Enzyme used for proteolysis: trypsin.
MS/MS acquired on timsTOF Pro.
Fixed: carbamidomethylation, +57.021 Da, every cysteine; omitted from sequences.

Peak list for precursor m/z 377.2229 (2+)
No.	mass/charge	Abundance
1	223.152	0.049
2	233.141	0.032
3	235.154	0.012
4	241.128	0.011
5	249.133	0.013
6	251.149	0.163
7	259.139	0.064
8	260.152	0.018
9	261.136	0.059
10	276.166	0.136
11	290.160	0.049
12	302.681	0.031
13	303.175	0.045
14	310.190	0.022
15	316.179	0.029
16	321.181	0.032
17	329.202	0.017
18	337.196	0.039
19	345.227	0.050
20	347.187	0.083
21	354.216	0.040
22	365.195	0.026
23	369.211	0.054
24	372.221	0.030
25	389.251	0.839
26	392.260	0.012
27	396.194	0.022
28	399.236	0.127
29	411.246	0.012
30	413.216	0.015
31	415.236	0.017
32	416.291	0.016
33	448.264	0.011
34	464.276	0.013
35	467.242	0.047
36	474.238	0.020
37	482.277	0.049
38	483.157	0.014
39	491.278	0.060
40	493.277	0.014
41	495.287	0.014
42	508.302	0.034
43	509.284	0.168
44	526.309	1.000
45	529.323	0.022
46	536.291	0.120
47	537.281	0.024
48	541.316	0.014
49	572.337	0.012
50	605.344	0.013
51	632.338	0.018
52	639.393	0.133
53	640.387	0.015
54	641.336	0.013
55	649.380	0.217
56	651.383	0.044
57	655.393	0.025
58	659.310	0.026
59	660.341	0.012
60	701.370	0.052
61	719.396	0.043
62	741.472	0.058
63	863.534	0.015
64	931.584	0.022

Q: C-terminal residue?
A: K, lysine.

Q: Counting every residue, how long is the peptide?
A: It contains 7 residues.

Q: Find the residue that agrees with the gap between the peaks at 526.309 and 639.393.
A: Taking the difference yields 113.084, in agreement with leucine or isoleucine (L/I), residue mass 113.084.

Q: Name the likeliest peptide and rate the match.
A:
1. GGIHKNK: probable

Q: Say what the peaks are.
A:
251.149 → IH internal
337.196 → a4+
347.187 → b4-H2O+
365.195 → b4+
372.221 → y3-NH3+
389.251 → y3+
508.302 → y4-H2O+
509.284 → y4-NH3+
526.309 → y4+
639.393 → y5+

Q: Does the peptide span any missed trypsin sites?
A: 1 missed, following K5.

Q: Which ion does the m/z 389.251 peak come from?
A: m/z 389.251 represents y3+, namely the last 3 residues (KNK), charge 1+.

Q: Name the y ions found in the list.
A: y3, y4 and y5.

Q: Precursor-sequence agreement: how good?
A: Calc. m/z 377.2219, error +2.6 ppm.